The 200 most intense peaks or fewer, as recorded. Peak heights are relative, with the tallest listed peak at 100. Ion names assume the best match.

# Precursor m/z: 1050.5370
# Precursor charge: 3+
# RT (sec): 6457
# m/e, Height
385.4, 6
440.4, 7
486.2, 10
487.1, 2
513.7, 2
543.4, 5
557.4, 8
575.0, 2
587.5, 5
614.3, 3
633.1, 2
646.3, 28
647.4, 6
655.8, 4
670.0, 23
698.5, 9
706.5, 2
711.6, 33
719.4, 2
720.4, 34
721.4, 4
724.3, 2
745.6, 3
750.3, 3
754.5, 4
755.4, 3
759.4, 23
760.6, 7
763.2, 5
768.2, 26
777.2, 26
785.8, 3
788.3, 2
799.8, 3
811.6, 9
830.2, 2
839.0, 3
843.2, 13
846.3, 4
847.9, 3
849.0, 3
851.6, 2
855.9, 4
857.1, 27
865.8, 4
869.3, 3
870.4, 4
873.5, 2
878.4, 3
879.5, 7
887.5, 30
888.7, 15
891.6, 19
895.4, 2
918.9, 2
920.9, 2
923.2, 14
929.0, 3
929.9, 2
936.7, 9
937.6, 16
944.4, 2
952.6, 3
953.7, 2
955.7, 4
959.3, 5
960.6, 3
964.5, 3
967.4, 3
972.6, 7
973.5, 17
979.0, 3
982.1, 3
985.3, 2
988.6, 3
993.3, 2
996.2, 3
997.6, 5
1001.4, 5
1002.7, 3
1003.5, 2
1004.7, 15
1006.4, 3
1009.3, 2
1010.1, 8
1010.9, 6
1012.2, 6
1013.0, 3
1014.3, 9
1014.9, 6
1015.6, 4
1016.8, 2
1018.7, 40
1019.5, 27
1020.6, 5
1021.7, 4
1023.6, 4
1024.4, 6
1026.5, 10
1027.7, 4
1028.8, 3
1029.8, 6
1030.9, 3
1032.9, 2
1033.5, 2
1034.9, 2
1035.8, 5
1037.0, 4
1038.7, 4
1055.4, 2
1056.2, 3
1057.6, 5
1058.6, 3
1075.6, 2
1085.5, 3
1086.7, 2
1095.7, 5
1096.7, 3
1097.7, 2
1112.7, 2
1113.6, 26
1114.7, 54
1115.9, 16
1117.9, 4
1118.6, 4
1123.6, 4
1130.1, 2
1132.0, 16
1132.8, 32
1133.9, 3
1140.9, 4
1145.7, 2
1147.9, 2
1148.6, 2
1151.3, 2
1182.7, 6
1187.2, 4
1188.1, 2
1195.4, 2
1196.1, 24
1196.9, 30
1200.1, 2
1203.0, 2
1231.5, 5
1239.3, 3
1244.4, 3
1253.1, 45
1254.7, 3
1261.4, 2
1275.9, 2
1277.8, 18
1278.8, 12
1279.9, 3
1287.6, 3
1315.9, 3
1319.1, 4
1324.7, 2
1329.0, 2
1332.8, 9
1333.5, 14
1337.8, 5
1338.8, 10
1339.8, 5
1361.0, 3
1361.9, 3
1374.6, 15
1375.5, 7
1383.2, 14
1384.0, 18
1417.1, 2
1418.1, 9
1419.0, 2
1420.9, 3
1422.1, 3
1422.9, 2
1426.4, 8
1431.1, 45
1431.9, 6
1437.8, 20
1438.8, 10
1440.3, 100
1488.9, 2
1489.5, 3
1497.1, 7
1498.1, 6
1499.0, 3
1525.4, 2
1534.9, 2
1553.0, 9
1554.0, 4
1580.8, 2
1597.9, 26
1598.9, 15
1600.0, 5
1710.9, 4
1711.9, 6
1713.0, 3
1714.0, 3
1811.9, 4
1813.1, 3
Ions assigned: 385.4 y3; 486.2 y4; 646.3 y5; 759.4 y6; 887.5 y7; 1057.6 y8; 1114.7 y9; 1277.8 y10; 1437.8 y11; 1597.9 y12; 1710.9 y13; 1811.9 y14; 587.5 b1; 1026.5 b4; 1113.6 b5; 557.4 b5++; 1338.8 b7; 670.0 b7++; 720.4 b8++; 1553.0 b9; 777.2 b9++; 857.1 b10++; 1018.7 b12++; 1132.0 b14++; 1196.1 b15++; 1253.1 b16++; 1332.8 b17++; 1383.2 b18++; 1431.1 b19-H2O++; 487.1 y4 13C; 647.4 y5 13C; 1058.6 y8 13C; 1278.8 y10 13C; 1339.8 b7 13C; 1438.8 y11 13C; 1554.0 b9 13C; 1598.9 y12 13C; 1813.1 y14 13C
Match: (+229.16)-K(+229.16)YEFSPQTLC(+57.02)C(+57.02)YGK(+42.01)QLC(+57.02)TIPR, 99%
Calculated monoisotopic mass: 3148.5914 Da
Precursor error: -0.7 ppm
Cleavages seen: 15 of 20
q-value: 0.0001
Species: Homo sapiens
Order taken from the database: Y2-F4, P6-Q7, I19-R21

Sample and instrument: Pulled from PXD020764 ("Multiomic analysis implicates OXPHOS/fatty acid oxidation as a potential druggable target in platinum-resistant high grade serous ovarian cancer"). The biological source of the sample is Homo sapiens. Sample details: material: cells; health: high grade serous ovarian cancer; extract: acetyl-lysine peptide enrichment (acetylome); multiplexed conditions: cell line pairs (platinum-sensitive and resistant), carboplatin 8 h, 24 h or vehicle, plus bridge channel. Proteins were proteolysed with trypsin. Peptides were fragmented with CID and the spectra were recorded on Orbitrap Fusion. Fragment m/z values are accurate only to about 0.5.